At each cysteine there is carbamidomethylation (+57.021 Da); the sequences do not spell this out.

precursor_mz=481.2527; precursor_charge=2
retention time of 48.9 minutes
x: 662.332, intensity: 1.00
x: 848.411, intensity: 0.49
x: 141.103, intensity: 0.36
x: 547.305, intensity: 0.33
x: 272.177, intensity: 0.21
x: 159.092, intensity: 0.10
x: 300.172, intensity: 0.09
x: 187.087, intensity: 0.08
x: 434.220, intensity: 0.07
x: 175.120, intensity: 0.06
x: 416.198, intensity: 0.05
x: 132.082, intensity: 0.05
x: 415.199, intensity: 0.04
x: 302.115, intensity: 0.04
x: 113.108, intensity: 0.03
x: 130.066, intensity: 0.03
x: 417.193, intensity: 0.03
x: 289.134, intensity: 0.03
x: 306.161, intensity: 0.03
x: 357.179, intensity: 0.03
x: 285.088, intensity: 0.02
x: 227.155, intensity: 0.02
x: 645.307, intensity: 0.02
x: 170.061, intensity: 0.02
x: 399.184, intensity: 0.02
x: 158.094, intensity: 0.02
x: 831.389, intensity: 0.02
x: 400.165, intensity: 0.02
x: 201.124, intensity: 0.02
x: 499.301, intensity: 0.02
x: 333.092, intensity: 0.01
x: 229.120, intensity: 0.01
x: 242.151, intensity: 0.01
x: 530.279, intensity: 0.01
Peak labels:
y1-NH3 158.09
W immonium 159.09
y1 175.12
int DI-CO 201.12
int DI 229.12
int IQ 242.15
a2 272.18
y2-NH3 289.13
b2 300.17
int WD 302.12
y2 306.16
int DIQ 357.18
b3 415.20
y6-NH3^2 416.20
y3-NH3 417.19
y3 434.22
y4-NH3 530.28
y4 547.31
y5-NH3 645.31
y5 662.33
y6-NH3 831.39
y6 848.41
Putative IDs: {"IWDIQMR": "very high, 99%"}
Chemical formula: C43H68N12O11S | Error: +5.9 ppm | Backbone bonds with an ion: 6 of 6 | From protein: Guanylate-binding protein 2 (GBP2, P32456) | Protein's organism: Homo sapiens

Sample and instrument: The biological source of the sample is Homo sapiens. Fragmentation was carried out by HCD.